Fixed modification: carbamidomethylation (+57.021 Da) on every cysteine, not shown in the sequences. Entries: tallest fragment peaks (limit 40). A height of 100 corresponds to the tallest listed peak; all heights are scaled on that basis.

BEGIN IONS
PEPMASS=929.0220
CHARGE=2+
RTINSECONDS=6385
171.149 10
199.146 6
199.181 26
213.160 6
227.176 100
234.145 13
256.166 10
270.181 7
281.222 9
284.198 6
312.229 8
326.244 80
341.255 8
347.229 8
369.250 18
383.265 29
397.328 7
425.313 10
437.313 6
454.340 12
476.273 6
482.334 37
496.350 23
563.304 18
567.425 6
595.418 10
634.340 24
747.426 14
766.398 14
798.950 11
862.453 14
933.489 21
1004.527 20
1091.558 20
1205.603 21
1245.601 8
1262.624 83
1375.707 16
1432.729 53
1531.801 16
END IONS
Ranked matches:
* ILVVGIGNSAADIASELSK (0.99)
Modifications: none
Theoretical neutral mass: 1856.0255 Da
Error: +2.1 ppm
Explained intensity: 88%
Bonds covered: 16 of 18
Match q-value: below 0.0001
Source protein: Dimethylaniline monooxygenase [N-oxide-forming] 2 (Fmo2, Q8K2I3)
Location: 187-205
Residues whose order the peaks leave open: S18-K19
Ions assigned: VV-CO internal = 171.15; VV internal = 199.15; a2 = 199.18; LV internal = 213.16; b2 = 227.18; y2 = 234.15; VVG internal = 256.17; VGI internal = 270.18; LVV internal = 312.23; b3 = 326.24; y3 = 347.23; LVVG internal = 369.25; b4 = 425.31; a5 = 454.34; y4 = 476.27; b5 = 482.33; y5 = 563.30; a6 = 567.43; b6 = 595.42; y6 = 634.34; y7 = 747.43; y16²⁺ = 766.40; y8 = 862.45; y9 = 933.49; y10 = 1004.53; y11 = 1091.56; y12 = 1205.60; y13-NH3 = 1245.60; y13 = 1262.62; y14 = 1375.71; y15 = 1432.73; y16 = 1531.80

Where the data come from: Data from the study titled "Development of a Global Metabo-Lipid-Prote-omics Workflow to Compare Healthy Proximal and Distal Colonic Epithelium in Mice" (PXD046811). The sample under study is from Mus musculus. Sample details: genotype: wild type; health: healthy. Peptides were produced with trypsin as the protease. The spectra come from Q Exactive HF-X, and fragmentation was by HCD.